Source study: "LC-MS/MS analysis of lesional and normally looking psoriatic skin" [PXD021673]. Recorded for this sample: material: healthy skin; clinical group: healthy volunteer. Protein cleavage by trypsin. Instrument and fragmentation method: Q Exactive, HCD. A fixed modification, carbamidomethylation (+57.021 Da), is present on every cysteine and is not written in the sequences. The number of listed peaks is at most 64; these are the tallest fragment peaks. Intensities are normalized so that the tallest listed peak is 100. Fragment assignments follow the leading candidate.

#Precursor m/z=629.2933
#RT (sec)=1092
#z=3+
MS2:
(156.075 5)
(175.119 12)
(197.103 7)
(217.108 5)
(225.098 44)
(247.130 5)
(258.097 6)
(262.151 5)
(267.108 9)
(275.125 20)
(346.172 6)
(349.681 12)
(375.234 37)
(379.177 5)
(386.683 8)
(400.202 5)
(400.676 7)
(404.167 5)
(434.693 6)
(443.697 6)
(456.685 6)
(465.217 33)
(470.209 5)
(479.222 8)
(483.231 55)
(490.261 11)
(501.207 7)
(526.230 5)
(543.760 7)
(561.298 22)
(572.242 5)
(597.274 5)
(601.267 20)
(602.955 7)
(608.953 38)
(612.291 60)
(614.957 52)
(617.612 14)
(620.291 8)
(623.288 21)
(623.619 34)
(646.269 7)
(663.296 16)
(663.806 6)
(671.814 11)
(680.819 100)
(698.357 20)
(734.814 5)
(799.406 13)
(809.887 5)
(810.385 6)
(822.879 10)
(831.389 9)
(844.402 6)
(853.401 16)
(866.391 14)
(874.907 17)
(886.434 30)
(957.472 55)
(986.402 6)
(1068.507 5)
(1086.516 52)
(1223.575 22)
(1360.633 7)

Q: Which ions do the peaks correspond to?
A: 175.12: y1; 262.15: y2; 375.23: y3; 490.26: y4; 561.30: y5; 698.36: y6; 349.68: y6++; 799.41: y7; 400.20: y7++; 886.43: y8; 957.47: y9; 1086.52: y10; 543.76: y10++; 1223.58: y11; 612.29: y11++; 1360.63: y12; 680.82: y12++; 831.39: y15++; 874.91: y16++; 225.10: b2; 663.30: b6; 400.68: b7++; 1068.51: y10-H2O; 671.81: y12-H2O++; 822.88: y15-NH3++; 866.39: y16-NH3++; 646.27: b6-NH3; 456.69: b8-NH3++; 197.10: a2; 623.29: precursor-H2O+++; 623.62: precursor-NH3+++; 247.13: internal-HH-CO; 267.11: internal-HE; 275.13: internal-HH; 404.17: internal-HHE

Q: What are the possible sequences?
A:
1. HSGSR[+0.9840]HHEASTHADISR: probable, 90%

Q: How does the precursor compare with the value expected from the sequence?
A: Against the calculated m/z of 629.2931, the error is +0.3 ppm.